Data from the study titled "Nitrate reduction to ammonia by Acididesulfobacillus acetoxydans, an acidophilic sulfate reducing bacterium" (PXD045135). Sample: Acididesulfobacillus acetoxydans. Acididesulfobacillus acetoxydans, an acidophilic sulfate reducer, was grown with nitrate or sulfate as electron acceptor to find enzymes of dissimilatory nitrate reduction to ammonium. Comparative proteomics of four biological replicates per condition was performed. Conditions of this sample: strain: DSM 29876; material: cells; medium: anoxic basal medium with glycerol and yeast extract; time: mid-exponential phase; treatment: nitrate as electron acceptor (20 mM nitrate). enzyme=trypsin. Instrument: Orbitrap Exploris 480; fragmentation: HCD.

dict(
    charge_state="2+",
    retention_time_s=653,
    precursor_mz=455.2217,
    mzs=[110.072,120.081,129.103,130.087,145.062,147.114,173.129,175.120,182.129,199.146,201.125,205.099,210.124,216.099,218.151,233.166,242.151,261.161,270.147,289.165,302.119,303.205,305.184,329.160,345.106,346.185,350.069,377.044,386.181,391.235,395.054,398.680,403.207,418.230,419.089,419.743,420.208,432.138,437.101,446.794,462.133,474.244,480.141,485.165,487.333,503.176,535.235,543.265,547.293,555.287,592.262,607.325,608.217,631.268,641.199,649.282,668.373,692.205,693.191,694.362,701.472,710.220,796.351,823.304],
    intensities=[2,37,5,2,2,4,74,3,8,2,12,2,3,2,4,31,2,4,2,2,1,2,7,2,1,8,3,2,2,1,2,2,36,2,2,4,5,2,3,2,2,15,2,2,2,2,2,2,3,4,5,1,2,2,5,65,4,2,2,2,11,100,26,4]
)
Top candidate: LFGGDDSAK
Match probability: 99%
Competing matches: none found
Modified residues: none
Molecular formula: C39H60N10O15
Calculated monoisotopic mass: 908.4240 Da
Error: +5.4 ppm
Cleavages seen: 8 of 8
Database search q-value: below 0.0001
Protein: Transcription antitermination protein NusB (nusB, A0A8S0XYC6)
Observed mass: 908.429 Da
Stretches of unproven order: none
Explained peaks:
- immonium F, 120.08
- y1-H2O, 129.10
- y1-NH3, 130.09
- y1, 147.11
- y2-NH3, 201.13
- y2, 218.15
- a2, 233.17
- b2, 261.16
- y3, 305.18
- GGDD internal, 345.11
- y8^2+, 398.68
- y4, 420.21
- y5, 535.24
- y6, 592.26
- y7-H2O, 631.27
- y7, 649.28
- y8, 796.35
Probably co-isolated: AGLLHDVGK, charge 2, m/z 455.26; its peaks: b3 242.15, y3 303.21, y4 418.23, b6 607.33, y6 668.37